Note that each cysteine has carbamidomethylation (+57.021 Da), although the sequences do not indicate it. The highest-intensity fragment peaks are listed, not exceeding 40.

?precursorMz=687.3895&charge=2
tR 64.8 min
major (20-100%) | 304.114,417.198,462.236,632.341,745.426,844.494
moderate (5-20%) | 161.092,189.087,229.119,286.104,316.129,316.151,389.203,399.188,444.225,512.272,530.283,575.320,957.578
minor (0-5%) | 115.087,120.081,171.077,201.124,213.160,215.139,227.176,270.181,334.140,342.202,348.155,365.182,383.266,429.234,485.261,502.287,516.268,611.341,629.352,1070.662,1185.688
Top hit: TSDLIVLGLPW(+31.99)K, 90%
Formula: C64H104N14O19
Theoretical neutral mass: 1372.7602 Da
Error: +3.1 ppm
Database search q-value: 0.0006
Source protein: TAR DNA-binding protein 43 (Tardbp, Q921F2)
Organism: Mus musculus
Neutral mass: 1372.764 Da
Order taken from the database: T1-S2, W11-K12
Peak labels: y2+ (365.182); y3+ (462.236); y4+ (575.320); y5+ (632.341); y6+ (745.426); y7+ (844.494); y8+ (957.578); y9+ (1070.662); y10+ (1185.688); b2+ (189.087); b3+ (304.114); b4+ (417.198); b5+ (530.283); b6+ (629.352); y2-NH3+ (348.155); y3-H2O+ (444.225); b2-H2O+ (171.077); b3-H2O+ (286.104); b4-H2O+ (399.188); b5-H2O+ (512.272); b6-H2O+ (611.341); a2+ (161.092); a4+ (389.203); a5+ (502.287); internal-DL-CO (201.124); internal-IV (213.160); internal-LI (227.176); internal-DL (229.119); internal-VLG (270.181); internal-PW(+31.99) (316.129); internal-SDL (316.151); internal-DLI (342.202); internal-IVLG (383.266); internal-SDLI (429.234)

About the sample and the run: Taxon: Mus musculus. Recorded for this sample: material: brain hemisphere dissociated cells; genotype: wild type (R6/2 littermate); treatment: UV cross-linked (254 nm); extract: oligo(dT) pull-down of RNA-bound peptides; method: Q Exactive HF, C18 nanoLC, DDA. The peptides result from digestion with trypsin. Spectra were acquired by HCD fragmentation.